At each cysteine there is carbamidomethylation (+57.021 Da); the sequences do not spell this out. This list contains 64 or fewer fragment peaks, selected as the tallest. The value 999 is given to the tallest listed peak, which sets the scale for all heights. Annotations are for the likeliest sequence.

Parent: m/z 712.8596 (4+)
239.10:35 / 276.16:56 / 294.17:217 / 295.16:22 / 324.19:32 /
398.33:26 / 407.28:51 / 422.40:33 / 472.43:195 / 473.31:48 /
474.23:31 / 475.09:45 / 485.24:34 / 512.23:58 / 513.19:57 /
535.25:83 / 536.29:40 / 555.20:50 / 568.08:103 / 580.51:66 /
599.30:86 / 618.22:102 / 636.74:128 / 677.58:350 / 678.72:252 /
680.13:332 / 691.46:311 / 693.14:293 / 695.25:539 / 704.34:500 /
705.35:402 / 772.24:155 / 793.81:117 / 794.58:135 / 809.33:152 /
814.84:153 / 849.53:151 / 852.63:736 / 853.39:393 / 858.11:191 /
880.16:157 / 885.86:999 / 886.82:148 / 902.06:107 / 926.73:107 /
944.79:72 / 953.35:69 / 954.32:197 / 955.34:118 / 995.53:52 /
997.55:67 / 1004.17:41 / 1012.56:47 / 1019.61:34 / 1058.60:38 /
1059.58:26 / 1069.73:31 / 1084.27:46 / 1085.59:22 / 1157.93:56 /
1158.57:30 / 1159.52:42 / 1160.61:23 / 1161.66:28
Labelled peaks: 885.86 -> y22(3+), 852.63 -> y21(3+), 680.13 -> y17(3+), 693.14 -> y12(2+), 294.17 -> b3, 472.43 -> y8(2+), 858.11 -> y15(2+), 772.24 -> y19(3+), 814.84 -> y20(3+), 636.74 -> y11(2+), 793.81 -> y14(2+), 926.73 -> y16(2+), 568.08 -> b9(2+), 618.22 -> y16(3+), 535.25 -> b5, 997.55 -> b8, 580.51 -> y10(2+), 276.16 -> b3-18, 407.28 -> b4, 1084.27 -> y18(2+), 1159.52 -> y10, 1004.17 -> b17(2+), 536.29 -> b5 isotope, 1058.60 -> y9, 1019.61 -> y17(2+), 1059.58 -> y9 isotope, 1160.61 -> y10 isotope
Interpretation: GHVLQFEWHQNSLLTN[Deamidated]THPNFLSK
Confidence: strong
Competing matches: nothing close
Modified residues: deamidation on N16 | Chemical formula: C130H190N36O37 | Calculated mass: 2847.4093 Da | Precursor error: +0.0 ppm | Bond coverage: 15 of 23 | Neutral mass: 2847.409 Da

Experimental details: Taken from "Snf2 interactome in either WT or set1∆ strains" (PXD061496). This sample is of Saccharomyces cerevisiae origin. Experimental condition: material: Snf2-GFP affinity purification; extract: GFP nanobody pull-down, in-gel trypsin digest. Digestion was done with trypsin. The mass spectrometer used for acquisition was Orbitrap Fusion. Expect fragment mass errors of up to 0.5 m/z.